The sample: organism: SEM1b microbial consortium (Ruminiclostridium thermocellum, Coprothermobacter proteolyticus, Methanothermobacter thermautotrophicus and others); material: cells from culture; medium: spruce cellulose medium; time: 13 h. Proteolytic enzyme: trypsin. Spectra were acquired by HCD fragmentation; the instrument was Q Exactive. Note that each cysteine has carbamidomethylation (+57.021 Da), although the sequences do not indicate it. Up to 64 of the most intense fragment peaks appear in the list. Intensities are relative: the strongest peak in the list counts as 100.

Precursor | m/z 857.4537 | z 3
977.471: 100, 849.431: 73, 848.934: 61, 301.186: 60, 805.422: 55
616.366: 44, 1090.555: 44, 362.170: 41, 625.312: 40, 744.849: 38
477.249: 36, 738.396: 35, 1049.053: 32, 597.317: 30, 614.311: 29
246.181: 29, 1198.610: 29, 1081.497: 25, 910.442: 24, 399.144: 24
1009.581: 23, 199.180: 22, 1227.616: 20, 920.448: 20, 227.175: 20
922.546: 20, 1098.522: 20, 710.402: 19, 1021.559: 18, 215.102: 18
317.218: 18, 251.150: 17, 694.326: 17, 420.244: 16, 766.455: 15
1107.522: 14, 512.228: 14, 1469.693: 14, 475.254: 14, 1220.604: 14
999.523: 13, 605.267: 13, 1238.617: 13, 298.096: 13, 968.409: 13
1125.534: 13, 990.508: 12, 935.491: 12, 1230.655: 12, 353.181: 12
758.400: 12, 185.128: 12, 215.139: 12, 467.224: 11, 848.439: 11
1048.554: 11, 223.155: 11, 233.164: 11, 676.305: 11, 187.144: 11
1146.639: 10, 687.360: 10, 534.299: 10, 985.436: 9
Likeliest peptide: VDFIVQNHVEKDHSGVLVELHR
How sure: 90%
Modifications: none
Chemical formula: C114H180N34O34
Calculated mass: 2569.3401 Da
Bonds covered: 9 of 21
Protein: FprA family A-type flavoprotein (HA285_05680, A0A7J4MWI1)
Position in protein: 77-98
Neutral mass: 2569.339 Da
Residues the ladder does not order: V1-D2, V5-H8, V9-D12, G15-V16, L17-H21
Annotated peaks: b2 = 215.102 | b3 = 362.170 | b4 = 475.254 | b8(2+) = 477.249 | y6 = 766.455 | y8 = 922.546 | y17-17(2+) = 990.508 | y9 = 1009.581 | y18(2+) = 1048.554 | y10 = 1146.639 | b21(2+) = 1198.610 | y21-17(2+) = 1227.616
Further peaks fit a co-eluting peptide: QALGDHAYEIPVSSVK, 2+, precursor 857.44. Ions: y2 = 246.181 | y4 = 420.244 | y6 = 616.366 | b9 = 985.436 | y9 = 1021.559 | b10 = 1098.522